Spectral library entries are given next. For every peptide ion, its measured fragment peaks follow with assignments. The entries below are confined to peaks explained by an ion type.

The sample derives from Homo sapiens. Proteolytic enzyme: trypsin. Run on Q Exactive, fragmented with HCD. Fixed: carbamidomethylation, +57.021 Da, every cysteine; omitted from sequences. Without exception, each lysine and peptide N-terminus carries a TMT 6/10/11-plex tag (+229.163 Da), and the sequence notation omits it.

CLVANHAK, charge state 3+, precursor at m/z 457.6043
1. 209.104 = 0.04 "int(HA)"
2. 230.170 = 1.00 "cleaved tag"
3. 292.690 = 0.16 "y3++"
4. 362.206 = 0.12 "a1+"
5. 376.276 = 0.65 "y1+"
6. 390.201 = 0.47 "b1+"
7. 430.287 = 0.09 "y2-NH3+"
8. 447.313 = 0.98 "y2+"
9. 451.928 = 0.18 "parent-NH3+++"
10. 454.234 = 0.14 "b6-NH3++"
11. 475.292 = 0.19 "a2+"
12. 503.285 = 0.59 "b2+"
13. 574.360 = 0.11 "a3+"
14. 584.372 = 0.12 "y3+"
15. 602.354 = 0.53 "b3+"
16. 673.396 = 0.37 "b4+"
17. 698.413 = 0.04 "y4+"
18. 752.424 = 0.06 "y5-NH3+"
19. 759.438 = 0.07 "a5+"
20. 787.433 = 0.41 "b5+"
Estimated probability: 99%

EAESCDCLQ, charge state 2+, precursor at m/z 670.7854
1. 133.043 = 0.28 "immonium C(cam)"
2. 147.076 = 0.73 "y1+"
3. 230.170 = 0.51 "cleaved tag"
4. 248.069 = 0.03 "int(SC)"
5. 260.160 = 0.20 "y2+"
6. 276.064 = 0.13 "int(CD)"
7. 331.218 = 0.06 "a1+"
8. 345.087 = 0.03 "int(SCD-H2O)"
9. 359.212 = 0.38 "b1+"
10. 363.096 = 0.05 "int(SCD)"
11. 402.254 = 0.07 "a2+"
12. 430.249 = 0.34 "b2+"
13. 531.297 = 0.15 "a3+"
14. 559.292 = 0.91 "b3+"
15. 618.326 = 0.04 "a4+"
16. 628.314 = 0.22 "b4-H2O+"
17. 646.324 = 0.48 "b4+"
18. 778.362 = 0.14 "a5+"
19. 788.349 = 0.03 "b5-H2O+"
20. 806.354 = 0.22 "b5+"
21. 921.382 = 1.00 "b6+"
22. 1053.416 = 0.45 "a7+"
23. 1081.409 = 0.28 "b7+"
Estimated probability: 99%

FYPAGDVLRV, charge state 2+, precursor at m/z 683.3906
1. 120.081 = 0.15 "immonium F"
2. 136.076 = 0.15 "immonium Y"
3. 169.097 = 0.05 "int(PA)"
4. 213.160 = 0.02 "int(VL)"
5. 226.119 = 0.07 "int(PAG)"
6. 230.170 = 1.00 "cleaved tag"
7. 257.161 = 0.15 "y2-NH3+"
8. 274.188 = 0.04 "y2+"
9. 341.146 = 0.23 "int(PAGD)"
10. 349.244 = 0.33 "a1+"
11. 370.246 = 0.03 "y3-NH3+"
12. 377.239 = 0.72 "b1+"
13. 387.272 = 0.39 "y3+"
14. 440.214 = 0.08 "int(PAGDV)"
15. 486.340 = 0.51 "y4+"
16. 512.307 = 0.21 "a2+"
17. 540.303 = 0.52 "b2+"
18. 624.851 = 0.05 "b9++"
19. 658.389 = 0.04 "y6+"
20. 708.390 = 0.08 "b4+"
21. 729.430 = 0.08 "y7+"
22. 765.410 = 0.06 "b5+"
23. 809.452 = 0.07 "y8-NH3+"
24. 826.479 = 0.35 "y8+"
25. 880.441 = 0.79 "b6+"
26. 979.508 = 0.18 "b7+"
27. 989.541 = 0.20 "y9+"
28. 1092.587 = 0.03 "b8+"
Estimated probability: 99%

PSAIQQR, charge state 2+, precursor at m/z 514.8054
1. 158.092 = 0.26 "y1-NH3+"
2. 175.119 = 0.79 "y1+"
3. 230.170 = 1.00 "cleaved tag"
4. 286.151 = 0.19 "y2-NH3+"
5. 303.177 = 0.04 "y2+"
6. 386.261 = 0.05 "a2+"
7. 413.228 = 0.04 "y3-H2O+"
8. 414.256 = 0.22 "b2+"
9. 431.236 = 0.08 "y3+"
10. 457.298 = 0.18 "a3+"
11. 467.282 = 0.06 "b3-H2O+"
12. 485.292 = 0.98 "b3+"
13. 544.319 = 0.06 "y4+"
14. 570.381 = 0.07 "a4+"
15. 598.377 = 0.45 "b4+"
16. 615.359 = 0.05 "y5+"
17. 702.389 = 0.08 "y6+"
18. 726.437 = 0.47 "b5+"
Estimated probability: 99%